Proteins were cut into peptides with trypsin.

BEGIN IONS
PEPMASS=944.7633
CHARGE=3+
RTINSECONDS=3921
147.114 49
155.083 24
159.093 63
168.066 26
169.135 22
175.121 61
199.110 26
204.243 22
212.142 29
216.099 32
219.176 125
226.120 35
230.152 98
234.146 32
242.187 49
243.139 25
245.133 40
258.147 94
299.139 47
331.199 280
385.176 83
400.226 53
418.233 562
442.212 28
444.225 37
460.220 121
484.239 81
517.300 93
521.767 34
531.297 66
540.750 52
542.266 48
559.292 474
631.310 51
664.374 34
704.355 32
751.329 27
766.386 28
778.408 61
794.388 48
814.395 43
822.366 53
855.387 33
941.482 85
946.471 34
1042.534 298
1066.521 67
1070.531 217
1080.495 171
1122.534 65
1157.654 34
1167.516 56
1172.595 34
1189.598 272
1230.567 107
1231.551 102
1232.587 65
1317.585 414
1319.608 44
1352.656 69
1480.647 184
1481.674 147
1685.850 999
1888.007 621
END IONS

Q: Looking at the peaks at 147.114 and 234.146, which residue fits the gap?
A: The gap equals 87.032 and corresponds to serine (S), which has a residue mass of 87.032.

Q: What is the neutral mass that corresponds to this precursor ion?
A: 2831.268 Da, obtained as 3 × (m/z − 1.00728).

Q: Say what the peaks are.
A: 147.11 y1, 234.15 y2, 331.20 y3, 418.23 y4, 517.30 y5, 664.37 y6, 778.41 y7, 941.48 y8, 1070.53 y9, 1230.57 y10, 1317.59 y11, 1480.65 y12, 822.37 y13++, 245.13 b2, 460.22 b4, 559.29 b5, 1042.53 b10, 1189.60 b11, 1352.66 b12, 400.23 y4-H2O, 1080.50 y18-NH3++, 442.21 b4-H2O, 542.27 b5-NH3, 531.30 a5, 199.11 PT internal, 216.10 SQ internal, 385.18 PTGE internal, 631.31 PTGEVF internal

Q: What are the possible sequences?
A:
* PFSQVPTGEVFYYSC[Carbamidomethyl]EYNFVSPSK (0.99)

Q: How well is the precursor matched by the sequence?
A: Against the calculated m/z of 944.7669, the error is -3.8 ppm.